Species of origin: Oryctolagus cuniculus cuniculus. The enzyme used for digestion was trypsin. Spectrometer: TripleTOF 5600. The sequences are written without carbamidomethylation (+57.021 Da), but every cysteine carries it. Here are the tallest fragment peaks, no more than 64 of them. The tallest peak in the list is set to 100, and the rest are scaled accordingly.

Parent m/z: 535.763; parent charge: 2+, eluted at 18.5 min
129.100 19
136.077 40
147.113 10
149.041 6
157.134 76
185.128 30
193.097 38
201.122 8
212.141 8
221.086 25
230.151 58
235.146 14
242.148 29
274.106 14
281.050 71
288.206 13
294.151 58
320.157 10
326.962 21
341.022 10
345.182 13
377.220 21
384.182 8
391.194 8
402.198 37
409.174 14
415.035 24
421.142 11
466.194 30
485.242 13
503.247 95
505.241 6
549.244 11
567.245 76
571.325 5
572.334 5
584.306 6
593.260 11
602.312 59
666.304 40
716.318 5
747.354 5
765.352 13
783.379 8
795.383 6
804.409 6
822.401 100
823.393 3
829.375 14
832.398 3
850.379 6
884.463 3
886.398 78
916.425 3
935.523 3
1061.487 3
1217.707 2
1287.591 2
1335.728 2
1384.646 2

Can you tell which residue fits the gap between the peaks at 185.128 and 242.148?
Observed 57.020, residue mass 57.021, matched to glycine (G).

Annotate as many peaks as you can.
- 147.113: y_1
- 294.151: y_2
- 409.174: y_3
- 466.194: y_4
- 567.245: y_5
- 666.304: y_6
- 829.375: y_7
- 886.398: y_8
- 185.128: b_2
- 242.148: b_3
- 230.151: y_2-CH4SO
- 402.198: y_4-CH4SO
- 503.247: y_5-CH4SO
- 549.244: y_5-H2O
- 602.312: y_6-CH4SO
- 822.401: y_8-CH4SO
- 157.134: a_2
- 320.157: GYV internal
- 136.077: imm Y

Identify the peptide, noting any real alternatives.
ALGYVTGDM(ox)K
Estimated confidence: very strong
Close rivals: n/a

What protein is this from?
Urea transporter (SLC14A1, G1SRM9), residues 29 to 38.

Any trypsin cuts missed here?
The peptide contains none.